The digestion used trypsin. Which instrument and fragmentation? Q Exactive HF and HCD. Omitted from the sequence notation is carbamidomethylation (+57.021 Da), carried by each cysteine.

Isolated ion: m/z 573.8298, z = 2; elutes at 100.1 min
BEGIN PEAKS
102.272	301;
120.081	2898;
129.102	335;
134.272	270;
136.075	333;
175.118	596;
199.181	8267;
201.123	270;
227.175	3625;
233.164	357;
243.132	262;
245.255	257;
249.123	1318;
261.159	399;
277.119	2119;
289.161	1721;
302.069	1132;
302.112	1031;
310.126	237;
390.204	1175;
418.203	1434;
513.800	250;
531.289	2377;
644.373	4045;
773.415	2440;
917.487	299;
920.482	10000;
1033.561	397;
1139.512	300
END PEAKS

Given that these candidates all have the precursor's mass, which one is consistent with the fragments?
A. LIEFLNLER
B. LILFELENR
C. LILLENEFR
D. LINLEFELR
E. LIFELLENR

It is E, LIFELLENR. The matched b and y ions number 6 for A, 7 for B, 4 for C, 4 for D and 9 for E.

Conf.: very high
Annotated peaks: 175.118 y(1) +R; 289.161 y(2) +N; 418.203 y(3) +E; 531.289 y(4) +L; 644.373 y(5) +L; 773.415 y(6) +E; 920.482 y(7) +F; 1033.561 y(8) +I; 227.175 b(2) +LI; 199.181 a(2); 233.164 int(IF-CO); 243.132 int(EL); 249.123 int(FE-CO); 261.159 int(IF); 277.119 int(FE); 390.204 int(IFE); 120.081 immonium F